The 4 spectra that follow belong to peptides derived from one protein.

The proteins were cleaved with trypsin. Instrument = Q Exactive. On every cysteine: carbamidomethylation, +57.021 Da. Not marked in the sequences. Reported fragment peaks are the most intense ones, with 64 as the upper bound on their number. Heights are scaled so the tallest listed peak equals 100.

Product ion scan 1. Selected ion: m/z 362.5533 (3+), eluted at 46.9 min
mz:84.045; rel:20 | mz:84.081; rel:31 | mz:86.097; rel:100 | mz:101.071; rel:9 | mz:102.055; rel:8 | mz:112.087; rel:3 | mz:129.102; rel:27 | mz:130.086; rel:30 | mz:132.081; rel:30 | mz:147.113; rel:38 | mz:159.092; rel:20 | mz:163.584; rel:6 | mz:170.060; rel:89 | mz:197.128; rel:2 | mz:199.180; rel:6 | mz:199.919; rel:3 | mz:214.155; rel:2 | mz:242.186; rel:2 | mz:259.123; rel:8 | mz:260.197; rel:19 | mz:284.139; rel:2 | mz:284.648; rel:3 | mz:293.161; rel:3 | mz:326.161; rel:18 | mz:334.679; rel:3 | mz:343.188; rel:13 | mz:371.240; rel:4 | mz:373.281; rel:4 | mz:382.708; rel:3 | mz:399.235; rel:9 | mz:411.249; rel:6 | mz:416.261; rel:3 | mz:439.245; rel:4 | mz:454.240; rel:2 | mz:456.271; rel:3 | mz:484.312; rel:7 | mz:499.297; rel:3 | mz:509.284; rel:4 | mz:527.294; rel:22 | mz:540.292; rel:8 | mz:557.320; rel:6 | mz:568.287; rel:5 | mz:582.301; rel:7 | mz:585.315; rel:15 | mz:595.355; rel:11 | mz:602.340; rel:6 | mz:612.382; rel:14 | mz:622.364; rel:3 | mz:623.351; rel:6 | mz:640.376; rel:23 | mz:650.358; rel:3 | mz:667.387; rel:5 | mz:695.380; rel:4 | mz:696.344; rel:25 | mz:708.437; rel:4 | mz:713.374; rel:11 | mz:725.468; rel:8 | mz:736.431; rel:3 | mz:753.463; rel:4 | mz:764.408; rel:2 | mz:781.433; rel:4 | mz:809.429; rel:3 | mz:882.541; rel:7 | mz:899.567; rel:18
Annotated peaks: 84.045: immonium E-H2O | 84.081: immonium K-NH3 | 86.097: immonium L/I | 101.071: immonium Q | 102.055: immonium E | 112.087: immonium R-NH3 | 129.102: y1-H2O | 130.086: y1-NH3 | 147.113: y1 | 159.092: immonium W | 163.584: b2-NH3++ | 242.186: y2-H2O | 260.197: y2 | 284.648: b4-NH3++ | 293.161: b4++ | 326.161: b2-NH3 | 343.188: b2 | 373.281: y3 | 399.235: int RIE | 439.245: b3-NH3 | 456.271: b3 | 484.312: y4-NH3 | 527.294: int RIEQ | 557.320: a4 | 568.287: b4-NH3 | 585.315: b4 | 696.344: b5-NH3 | 713.374: b5 | 809.429: b6-NH3 | 882.541: y7-NH3 | 899.567: y7
Top hit: WRIEQIIK
Estimated probability: 99%

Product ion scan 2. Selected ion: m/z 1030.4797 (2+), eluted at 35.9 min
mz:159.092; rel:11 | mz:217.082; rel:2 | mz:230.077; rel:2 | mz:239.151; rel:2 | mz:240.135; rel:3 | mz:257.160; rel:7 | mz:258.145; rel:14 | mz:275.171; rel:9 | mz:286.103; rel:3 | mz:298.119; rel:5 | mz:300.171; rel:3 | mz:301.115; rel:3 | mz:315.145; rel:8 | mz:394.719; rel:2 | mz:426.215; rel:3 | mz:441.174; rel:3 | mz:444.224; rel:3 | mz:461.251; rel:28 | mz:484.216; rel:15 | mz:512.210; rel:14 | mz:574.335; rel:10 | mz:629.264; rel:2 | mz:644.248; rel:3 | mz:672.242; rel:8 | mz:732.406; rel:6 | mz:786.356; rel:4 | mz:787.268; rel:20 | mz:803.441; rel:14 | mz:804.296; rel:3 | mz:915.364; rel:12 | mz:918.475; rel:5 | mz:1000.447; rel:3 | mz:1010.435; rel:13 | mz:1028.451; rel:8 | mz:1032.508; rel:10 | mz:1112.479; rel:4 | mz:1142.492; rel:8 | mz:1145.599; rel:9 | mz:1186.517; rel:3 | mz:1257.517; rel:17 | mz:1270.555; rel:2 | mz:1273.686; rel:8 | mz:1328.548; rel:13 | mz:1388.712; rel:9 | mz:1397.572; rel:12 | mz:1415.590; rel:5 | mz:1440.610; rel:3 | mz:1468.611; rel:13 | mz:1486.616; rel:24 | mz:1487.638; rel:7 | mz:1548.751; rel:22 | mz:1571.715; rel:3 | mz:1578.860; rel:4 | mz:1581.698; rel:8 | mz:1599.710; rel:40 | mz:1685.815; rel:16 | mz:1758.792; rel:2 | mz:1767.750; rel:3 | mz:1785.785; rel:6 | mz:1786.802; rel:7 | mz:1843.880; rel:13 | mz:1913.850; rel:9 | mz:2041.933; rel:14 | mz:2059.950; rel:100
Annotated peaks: 159.092: immonium W | 217.082: b2 | 230.077: int ND | 257.160: y2-H2O | 258.145: y2-NH3 | 275.171: y2 | 286.103: b3-H2O | 300.171: int LW | 301.115: int NDA | 315.145: int WQ | 444.224: y3-NH3 | 461.251: y3 | 484.216: a5 | 512.210: b5 | 574.335: y4 | 629.264: b11++ | 644.248: a6 | 672.242: b6 | 732.406: y6 | 787.268: b7 | 803.441: y7 | 915.364: b8 | 918.475: y8 | 1000.447: a9 | 1010.435: b9-H2O | 1028.451: b9 | 1032.508: y9 | 1142.492: b10 | 1145.599: y10 | 1257.517: b11 | 1273.686: y11 | 1328.548: b12 | 1388.712: y12 | 1397.572: b13-H2O | 1415.590: b13 | 1468.611: b14-H2O | 1486.616: b14 | 1548.751: y13 | 1571.715: a15 | 1581.698: b15-H2O | 1599.710: b15 | 1685.815: y14 | 1785.785: b16 | 1786.802: b16 13C | 1843.880: y16 | 1913.850: b17 | 2059.950: p
Top hit: SESAHCDKINDASALWQK
Estimated probability: 99%

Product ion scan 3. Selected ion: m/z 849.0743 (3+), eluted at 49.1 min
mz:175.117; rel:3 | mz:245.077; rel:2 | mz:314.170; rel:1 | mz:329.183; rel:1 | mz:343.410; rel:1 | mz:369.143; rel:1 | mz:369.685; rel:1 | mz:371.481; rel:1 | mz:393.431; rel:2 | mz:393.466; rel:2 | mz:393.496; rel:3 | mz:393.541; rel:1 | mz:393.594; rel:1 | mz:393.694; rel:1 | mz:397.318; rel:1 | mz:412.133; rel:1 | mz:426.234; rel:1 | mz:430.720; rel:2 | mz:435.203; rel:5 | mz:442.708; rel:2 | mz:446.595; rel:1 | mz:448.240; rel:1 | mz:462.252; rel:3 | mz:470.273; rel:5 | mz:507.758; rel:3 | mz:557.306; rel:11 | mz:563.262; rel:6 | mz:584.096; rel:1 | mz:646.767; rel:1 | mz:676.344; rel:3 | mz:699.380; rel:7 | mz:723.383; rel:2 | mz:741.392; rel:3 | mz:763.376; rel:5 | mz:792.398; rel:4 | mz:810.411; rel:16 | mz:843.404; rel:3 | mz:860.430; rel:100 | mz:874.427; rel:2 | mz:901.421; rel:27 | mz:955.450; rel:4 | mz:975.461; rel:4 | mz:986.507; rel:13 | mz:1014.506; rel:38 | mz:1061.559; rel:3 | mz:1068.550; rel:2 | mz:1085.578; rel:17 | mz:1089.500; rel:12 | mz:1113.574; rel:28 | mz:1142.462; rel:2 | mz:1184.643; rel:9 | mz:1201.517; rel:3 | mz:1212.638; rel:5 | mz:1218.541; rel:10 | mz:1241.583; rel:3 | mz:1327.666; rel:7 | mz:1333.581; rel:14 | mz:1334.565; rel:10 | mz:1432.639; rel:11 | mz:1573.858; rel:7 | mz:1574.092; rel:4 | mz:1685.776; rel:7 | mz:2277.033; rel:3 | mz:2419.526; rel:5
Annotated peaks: 175.117: y1 | 245.077: int DE | 314.170: int LAE | 329.183: int SLQ | 426.234: int PSLQ | 430.720: y7++ | 435.203: y3 | 470.273: b4 | 507.758: b9++ | 557.306: b5 | 563.262: y4 | 676.344: y5 | 723.383: b7-H2O | 741.392: b7 | 763.376: y6 | 843.404: b15++ | 860.430: y7 | 901.421: b8 | 975.461: y8 | 986.507: a9 | 1014.506: b9 | 1085.578: a10 | 1089.500: y9 | 1113.574: b10 | 1184.643: a11 | 1201.517: y10-NH3 | 1212.638: b11 | 1218.541: y10 | 1327.666: b12 | 1333.581: y11 | 1432.639: y12 | 1685.776: b15
Top hit: RLAESPSCIVVDENDPSLQMER
Estimated probability: 99%

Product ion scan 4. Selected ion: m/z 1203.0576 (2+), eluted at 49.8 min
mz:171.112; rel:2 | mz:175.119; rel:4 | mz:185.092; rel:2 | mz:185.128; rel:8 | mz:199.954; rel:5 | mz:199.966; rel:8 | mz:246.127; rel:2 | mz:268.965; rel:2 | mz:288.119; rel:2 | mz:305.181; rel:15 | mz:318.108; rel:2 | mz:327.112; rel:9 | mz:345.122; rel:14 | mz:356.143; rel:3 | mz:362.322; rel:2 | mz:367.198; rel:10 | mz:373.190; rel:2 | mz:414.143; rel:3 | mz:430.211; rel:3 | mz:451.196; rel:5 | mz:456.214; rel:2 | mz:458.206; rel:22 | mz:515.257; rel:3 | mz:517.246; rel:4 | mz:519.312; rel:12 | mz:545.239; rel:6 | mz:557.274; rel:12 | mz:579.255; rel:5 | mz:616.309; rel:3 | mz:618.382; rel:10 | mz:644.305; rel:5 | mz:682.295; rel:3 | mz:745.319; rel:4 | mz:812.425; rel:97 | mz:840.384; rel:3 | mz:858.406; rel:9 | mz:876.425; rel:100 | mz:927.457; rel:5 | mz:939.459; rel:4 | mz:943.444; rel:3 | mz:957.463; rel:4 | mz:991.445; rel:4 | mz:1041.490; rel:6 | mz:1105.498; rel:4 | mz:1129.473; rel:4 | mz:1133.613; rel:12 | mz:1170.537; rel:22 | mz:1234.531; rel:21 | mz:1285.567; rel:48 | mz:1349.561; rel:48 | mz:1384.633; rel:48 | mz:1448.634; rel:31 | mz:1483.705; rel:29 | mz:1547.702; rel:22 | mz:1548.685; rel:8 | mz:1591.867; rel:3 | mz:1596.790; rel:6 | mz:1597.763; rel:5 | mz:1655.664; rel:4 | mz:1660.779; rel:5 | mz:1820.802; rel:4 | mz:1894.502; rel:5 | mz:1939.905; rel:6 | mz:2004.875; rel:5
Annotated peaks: 175.119: y1 | 185.128: b2 | 288.119: int AES | 327.112: int PSC-H2O | 345.122: int PSC | 373.190: int CIV | 451.196: y3 | 458.206: int PSCI | 515.257: y4-CH4SO | 557.274: int PSCIV | 579.255: y4 | 745.319: b7 | 812.425: y7-CH4SO | 840.384: b8-H2O | 858.406: b8 | 876.425: y7 | 927.457: y8-CH4SO | 939.459: b9-H2O | 957.463: b9 | 991.445: y8 | 1041.490: y9-CH4SO | 1105.498: y9 | 1170.537: y10-CH4SO | 1234.531: y10 | 1285.567: y11-CH4SO | 1349.561: y11 | 1384.633: y12-CH4SO | 1448.634: y12 | 1483.705: y13-CH4SO | 1547.702: y13 | 1596.790: y14-CH4SO | 1660.779: y14 | 1820.802: y15 | 2004.875: y17
Top hit: LAESPSCIVVDENDPSLQM[Oxidation]ER
Estimated probability: 99%

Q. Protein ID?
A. Chaperone protein HtpG (htpG, A0AAE6M825, Treponema phagedenis).

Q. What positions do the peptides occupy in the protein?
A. WRIEQIIK (197-204), SESAHCDKINDASALWQK (231-248), RLAESPSCIVVDENDPSLQMER (544-565), LAESPSCIVVDENDPSLQMER (545-565).

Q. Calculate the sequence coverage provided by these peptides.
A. Residues covered: 48; residues in the protein: 638; coverage: 8%.